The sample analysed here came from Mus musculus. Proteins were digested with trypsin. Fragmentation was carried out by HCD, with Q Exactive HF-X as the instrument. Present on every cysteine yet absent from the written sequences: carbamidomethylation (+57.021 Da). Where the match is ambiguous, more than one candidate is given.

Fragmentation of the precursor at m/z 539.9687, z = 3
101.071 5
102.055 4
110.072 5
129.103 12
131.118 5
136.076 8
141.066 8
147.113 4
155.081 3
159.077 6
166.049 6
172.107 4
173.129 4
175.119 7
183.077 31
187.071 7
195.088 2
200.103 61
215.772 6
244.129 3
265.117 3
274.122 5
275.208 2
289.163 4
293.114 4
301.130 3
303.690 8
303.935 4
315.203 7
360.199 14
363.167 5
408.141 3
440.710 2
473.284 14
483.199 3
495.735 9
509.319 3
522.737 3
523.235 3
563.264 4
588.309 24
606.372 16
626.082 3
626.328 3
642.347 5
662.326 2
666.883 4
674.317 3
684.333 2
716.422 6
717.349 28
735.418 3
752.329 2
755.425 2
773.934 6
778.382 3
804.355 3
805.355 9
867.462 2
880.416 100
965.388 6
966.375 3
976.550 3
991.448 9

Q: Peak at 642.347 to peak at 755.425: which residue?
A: The gap equals 113.078 and corresponds to leucine or isoleucine (L/I), which has a residue mass of 113.084.

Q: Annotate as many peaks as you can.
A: y1 +K (147.11); y2 +K (275.21); y4 +PH (509.32); y5 +P (606.37); y5++ (303.69); y6 +E (735.42); y8 +IQ (976.55); y11++ +DKI (666.88); y12++ +V (716.42); y13++ +D (773.93); b2 +AD (187.07); b6 (642.35); b7 +I (755.43); y1-H2O (129.10); a2 (159.08); imm(Q) (101.07); imm(E) (102.06); imm(H) (110.07)

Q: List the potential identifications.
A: ADVDKIIQEPPHKK
ID confidence: 99%
Apparently also in the isolation window: AQYEDIANR (2+), giving y1 (175.12); b2 (200.10); y2 (289.16); y3 (360.20); b3 (363.17); y4 (473.28); y5 (588.31); y6 (717.35); y7 (880.42)